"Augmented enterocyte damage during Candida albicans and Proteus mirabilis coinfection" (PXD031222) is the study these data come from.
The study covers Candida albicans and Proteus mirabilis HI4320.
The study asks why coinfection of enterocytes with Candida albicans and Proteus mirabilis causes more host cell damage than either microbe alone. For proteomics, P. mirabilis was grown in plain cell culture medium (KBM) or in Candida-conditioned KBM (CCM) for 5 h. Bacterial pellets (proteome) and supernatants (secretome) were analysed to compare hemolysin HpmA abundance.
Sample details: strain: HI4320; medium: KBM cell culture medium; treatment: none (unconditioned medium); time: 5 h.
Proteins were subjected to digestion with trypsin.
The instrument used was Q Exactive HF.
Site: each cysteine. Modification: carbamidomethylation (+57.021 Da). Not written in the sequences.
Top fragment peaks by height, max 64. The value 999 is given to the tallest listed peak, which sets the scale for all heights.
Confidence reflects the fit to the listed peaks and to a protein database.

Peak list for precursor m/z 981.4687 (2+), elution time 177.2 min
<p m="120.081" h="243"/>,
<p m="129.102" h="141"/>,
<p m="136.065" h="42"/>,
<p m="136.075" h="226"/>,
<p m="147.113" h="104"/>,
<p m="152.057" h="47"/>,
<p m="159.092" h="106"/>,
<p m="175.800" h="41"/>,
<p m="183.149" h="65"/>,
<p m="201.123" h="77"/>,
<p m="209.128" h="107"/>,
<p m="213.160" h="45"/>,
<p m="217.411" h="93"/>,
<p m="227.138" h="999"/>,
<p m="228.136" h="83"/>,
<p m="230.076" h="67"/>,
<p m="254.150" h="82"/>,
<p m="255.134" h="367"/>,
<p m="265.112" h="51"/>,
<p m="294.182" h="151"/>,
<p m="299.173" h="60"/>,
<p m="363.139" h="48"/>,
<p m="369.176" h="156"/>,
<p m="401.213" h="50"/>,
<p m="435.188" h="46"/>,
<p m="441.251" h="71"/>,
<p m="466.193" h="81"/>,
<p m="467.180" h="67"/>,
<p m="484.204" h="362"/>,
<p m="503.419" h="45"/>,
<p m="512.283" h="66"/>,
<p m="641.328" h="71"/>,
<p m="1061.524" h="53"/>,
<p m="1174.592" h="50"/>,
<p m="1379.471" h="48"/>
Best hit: (+26)-DLNDFGTINAAYEAFFK (very likely, 85%)
PTMs: an acetaldehyde adduct on the N-terminus; Theoretical neutral mass: 1960.9207 Da; Intensity explained: 74%; Cleavages seen: 8 of 16; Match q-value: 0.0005; Neutral mass: 1960.923 Da; Residues whose order the peaks leave open: D1-L2, F5-Y12
Assigned peaks: 120.081 Imm-F | 129.102 y1-H2O | 136.075 Imm-Y | 147.113 y1 | 227.138 a2 | 230.076 internal ND | 255.134 b2 | 294.182 y2 | 299.173 internal INA | 369.176 b3 | 435.188 internal AAYE | 441.251 y3 | 466.193 b4-H2O | 467.180 b4-NH3 | 484.204 b4 | 512.283 y4 | 641.328 y5